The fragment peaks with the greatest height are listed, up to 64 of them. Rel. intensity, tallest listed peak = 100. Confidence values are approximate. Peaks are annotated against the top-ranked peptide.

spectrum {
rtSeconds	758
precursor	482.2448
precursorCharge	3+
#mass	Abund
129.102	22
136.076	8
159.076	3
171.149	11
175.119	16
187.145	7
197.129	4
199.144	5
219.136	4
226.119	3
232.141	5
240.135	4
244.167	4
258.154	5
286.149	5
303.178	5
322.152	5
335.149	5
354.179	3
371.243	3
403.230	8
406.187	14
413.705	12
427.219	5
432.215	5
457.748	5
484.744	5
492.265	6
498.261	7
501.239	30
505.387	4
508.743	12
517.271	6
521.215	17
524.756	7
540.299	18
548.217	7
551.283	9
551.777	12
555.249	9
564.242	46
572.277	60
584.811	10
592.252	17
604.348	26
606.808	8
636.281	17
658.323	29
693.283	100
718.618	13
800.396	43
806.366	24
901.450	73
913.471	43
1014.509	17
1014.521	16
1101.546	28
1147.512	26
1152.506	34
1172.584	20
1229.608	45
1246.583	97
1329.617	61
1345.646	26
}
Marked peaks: 171.149: a2; 175.119: y1; 199.144: b2; 232.141: y2; 432.215: y4; 498.261: b9-H2O 2+; 508.743: y9 2+; 658.323: y6; 901.450: y8; 1147.512: y10; 1246.583: y11; 1345.646: y12
Best match: VVVMDSRPEAEGR (prob. 0.95)
PTMs: none | Elemental formula: C59H101N19O21S | Monoisotopic mass: 1443.7140 Da | Precursor mass error: -1.0 ppm | Intensity explained: 26% | Bond coverage: 9 of 12 | Measured neutral mass: 1443.713 Da | Stretches of unproven order: S6-R7, P8-E9, A10-E11

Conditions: This sample is of Chlamydomonas reinhardtii origin. Experimental condition: material: cells, membrane-enriched pellet; treatment: UV-B; time: 16 h; medium: High Salt Medium. Protein cleavage by trypsin. The instrument was Q Exactive HF.